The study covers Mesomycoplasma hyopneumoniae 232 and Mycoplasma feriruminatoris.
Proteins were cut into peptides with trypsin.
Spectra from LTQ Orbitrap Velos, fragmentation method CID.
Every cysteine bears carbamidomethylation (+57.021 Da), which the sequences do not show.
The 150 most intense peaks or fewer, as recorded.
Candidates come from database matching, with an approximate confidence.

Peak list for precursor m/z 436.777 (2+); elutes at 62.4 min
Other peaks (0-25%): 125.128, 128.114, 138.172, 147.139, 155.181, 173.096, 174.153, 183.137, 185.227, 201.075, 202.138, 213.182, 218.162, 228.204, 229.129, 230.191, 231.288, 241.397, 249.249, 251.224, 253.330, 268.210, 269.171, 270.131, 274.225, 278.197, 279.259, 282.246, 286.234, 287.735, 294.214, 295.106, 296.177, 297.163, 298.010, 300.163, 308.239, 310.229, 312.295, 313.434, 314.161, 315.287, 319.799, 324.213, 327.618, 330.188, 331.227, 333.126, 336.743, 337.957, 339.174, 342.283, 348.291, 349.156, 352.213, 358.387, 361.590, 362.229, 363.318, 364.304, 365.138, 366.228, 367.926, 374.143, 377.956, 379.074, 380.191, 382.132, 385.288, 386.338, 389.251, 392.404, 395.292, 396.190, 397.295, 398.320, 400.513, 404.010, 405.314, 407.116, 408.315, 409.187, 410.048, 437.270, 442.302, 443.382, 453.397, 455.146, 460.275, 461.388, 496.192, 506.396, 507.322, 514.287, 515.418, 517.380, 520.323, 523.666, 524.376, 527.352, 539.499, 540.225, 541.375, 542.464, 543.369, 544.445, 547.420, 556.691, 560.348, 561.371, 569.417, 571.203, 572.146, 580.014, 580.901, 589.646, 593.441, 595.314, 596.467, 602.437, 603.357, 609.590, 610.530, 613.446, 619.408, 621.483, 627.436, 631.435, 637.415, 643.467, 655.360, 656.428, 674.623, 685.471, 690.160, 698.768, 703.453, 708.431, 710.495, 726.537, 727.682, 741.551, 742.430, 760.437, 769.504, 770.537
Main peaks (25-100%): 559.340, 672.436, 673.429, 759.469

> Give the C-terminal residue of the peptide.
The residue is lysine (K).

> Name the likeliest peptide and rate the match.
LSIVEIAK
Est. probability: 0.99

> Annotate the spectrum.
331.23,y3
460.28,y4
559.34,y5
560.35,y5 13C
637.42,b6-18
672.44,y6
673.43,y6 13C
708.43,b7-18
742.43,y7-17
759.47,y7